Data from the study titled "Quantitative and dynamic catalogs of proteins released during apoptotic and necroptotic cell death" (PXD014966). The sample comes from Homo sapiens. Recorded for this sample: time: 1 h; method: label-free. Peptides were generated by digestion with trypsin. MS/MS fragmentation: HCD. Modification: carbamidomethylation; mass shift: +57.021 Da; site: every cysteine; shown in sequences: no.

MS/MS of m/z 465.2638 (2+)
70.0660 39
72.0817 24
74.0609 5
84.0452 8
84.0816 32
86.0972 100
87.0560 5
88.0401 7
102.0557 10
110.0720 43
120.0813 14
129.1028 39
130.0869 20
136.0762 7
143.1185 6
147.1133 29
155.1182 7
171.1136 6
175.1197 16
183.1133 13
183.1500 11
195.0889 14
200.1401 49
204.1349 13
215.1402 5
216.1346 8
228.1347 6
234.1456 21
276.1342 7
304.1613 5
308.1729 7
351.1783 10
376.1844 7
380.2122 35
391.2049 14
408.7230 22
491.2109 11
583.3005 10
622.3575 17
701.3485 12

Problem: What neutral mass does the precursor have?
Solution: 928.513 Da; that is (m/z − 1.00728) times 2.

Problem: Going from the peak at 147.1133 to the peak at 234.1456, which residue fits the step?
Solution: The separation is 87.0323, consistent with serine (S) at residue mass 87.0320.

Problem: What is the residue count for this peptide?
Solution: 9 residues in total.

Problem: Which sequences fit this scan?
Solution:
1. IGHGFALSK [99%]

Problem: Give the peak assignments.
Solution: 147.1133 is y1 | 234.1456 is y2 | 622.3575 is y6 | 380.2122 is y7++ | 408.7230 is y8++ | 171.1136 is b2 | 308.1729 is b3 | 583.3005 is b6 | 129.1028 is y1-H2O | 130.0869 is y1-NH3 | 216.1346 is y2-H2O | 143.1185 is a2 | 195.0889 is int GH | 276.1342 is int GFA | 84.0816 is imm(K-NH3) | 86.0972 is imm(L/I) | 110.0720 is imm(H) | 120.0813 is imm(F)